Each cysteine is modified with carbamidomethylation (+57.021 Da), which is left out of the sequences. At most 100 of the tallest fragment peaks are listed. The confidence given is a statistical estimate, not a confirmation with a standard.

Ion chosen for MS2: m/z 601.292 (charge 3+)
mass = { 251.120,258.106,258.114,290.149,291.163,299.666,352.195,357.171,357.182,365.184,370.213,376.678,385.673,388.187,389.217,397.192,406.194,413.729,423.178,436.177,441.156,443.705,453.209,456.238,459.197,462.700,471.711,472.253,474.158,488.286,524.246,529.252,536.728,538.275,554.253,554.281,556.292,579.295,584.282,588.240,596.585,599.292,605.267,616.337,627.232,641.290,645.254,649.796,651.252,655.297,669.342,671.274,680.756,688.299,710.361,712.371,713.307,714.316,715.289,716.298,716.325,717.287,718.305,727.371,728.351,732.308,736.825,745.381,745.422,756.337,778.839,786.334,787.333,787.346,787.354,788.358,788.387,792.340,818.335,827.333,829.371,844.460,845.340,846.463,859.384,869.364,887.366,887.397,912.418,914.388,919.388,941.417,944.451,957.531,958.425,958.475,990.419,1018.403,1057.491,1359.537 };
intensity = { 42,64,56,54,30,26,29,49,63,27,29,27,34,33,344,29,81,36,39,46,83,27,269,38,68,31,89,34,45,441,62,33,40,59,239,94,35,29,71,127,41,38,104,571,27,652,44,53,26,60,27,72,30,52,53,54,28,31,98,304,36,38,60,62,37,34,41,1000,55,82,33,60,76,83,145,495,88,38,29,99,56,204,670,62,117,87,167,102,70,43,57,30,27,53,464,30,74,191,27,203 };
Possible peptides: {"GHYTEGAELVEQVVDR": "99%"}
Theoretical neutral mass: 1800.8642 Da; Bond coverage: 11 of 15; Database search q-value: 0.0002; Measured neutral mass: 1800.854 Da
Identified fragments:
y2 290.149
y3 389.217
y4 488.286
y5 616.337
y6 745.381
y7 844.460
y8 957.531
b4 459.197
b5 588.240
b6 645.254
b7 716.298
b8 845.340
b8 2+ 423.178
b9 958.425
b10 1057.491
b10 2+ 529.252
y5-H2O 2+ 299.666
y6-H2O 727.371
y6-NH3 728.351
y7-H2O 2+ 413.729
b8-H2O 827.333
a7 688.299
int EQ 258.106

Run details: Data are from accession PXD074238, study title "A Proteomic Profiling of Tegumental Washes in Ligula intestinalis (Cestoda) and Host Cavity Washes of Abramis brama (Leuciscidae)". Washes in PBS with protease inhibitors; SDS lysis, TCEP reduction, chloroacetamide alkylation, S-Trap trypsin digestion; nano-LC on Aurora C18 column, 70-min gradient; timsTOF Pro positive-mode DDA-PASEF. Sample conditions: extract: PBS wash with protease inhibitors. The peptides result from digestion with trypsin. Acquisition was done on timsTOF Pro.